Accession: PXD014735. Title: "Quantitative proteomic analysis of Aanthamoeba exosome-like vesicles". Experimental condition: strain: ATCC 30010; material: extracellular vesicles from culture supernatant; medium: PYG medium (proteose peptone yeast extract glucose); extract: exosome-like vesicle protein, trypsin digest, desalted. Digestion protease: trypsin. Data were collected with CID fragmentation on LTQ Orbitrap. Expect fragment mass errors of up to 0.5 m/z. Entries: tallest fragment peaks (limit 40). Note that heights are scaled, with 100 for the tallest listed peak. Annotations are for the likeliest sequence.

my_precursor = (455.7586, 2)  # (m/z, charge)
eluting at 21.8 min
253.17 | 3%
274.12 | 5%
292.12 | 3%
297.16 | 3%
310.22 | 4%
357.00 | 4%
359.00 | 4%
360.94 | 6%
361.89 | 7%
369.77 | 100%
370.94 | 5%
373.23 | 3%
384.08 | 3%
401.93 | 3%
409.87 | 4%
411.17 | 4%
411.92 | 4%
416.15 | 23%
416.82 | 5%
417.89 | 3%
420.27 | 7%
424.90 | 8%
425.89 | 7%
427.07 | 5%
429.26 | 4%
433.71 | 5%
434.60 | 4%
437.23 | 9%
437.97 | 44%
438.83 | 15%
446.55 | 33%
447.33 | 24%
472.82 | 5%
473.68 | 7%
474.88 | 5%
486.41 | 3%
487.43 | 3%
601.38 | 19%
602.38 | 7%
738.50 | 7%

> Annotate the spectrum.
274.12,y2 +VR
373.23,y3 +V
486.41,y4 +I
601.38,y5 +D
738.50,y6 +H
369.77,y6++
310.22,b3 +ATH
424.90,b4 +D
292.12,b3-H2O
446.55,p-H2O++
602.38,y5 isotope

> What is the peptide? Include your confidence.
ATHDIVVR
Confidence: 0.99

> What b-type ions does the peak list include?
b3 and b4.

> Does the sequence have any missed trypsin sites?
No, none.